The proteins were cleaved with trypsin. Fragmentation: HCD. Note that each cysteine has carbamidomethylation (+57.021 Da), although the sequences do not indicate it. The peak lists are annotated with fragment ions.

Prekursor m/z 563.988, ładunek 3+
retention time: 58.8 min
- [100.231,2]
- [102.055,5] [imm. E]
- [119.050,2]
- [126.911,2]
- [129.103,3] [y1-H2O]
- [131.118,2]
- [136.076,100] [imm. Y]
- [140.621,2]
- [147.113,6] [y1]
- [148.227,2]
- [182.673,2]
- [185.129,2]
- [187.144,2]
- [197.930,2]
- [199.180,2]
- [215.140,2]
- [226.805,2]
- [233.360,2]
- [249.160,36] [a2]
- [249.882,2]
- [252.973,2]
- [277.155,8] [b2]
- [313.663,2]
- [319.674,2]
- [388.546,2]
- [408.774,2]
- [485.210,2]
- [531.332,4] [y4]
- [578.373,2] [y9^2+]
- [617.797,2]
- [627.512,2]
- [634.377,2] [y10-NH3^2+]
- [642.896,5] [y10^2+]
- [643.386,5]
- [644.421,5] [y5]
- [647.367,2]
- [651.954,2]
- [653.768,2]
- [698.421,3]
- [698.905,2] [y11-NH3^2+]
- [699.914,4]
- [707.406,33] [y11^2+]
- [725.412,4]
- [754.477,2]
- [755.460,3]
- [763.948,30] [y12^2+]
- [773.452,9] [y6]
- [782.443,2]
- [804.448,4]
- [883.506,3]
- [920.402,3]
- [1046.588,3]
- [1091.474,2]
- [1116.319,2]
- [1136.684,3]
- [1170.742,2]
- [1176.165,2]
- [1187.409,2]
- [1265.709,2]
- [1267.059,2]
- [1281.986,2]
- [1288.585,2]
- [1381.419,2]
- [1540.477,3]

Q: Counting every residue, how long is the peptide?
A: Peptide length = 13 residues.

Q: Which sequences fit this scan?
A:
1. YLEERLIELLRDK | firm, 99%

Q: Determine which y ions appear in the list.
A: y1, y4, y5, y6, y9, y10, y11 and y12.

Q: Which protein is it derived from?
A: FYVE and coiled-coil domain-containing protein 1 (FYCO1, Q9BQS8), residues 1136 to 1148.

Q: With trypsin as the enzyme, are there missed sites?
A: n = 2; after R5 and R11.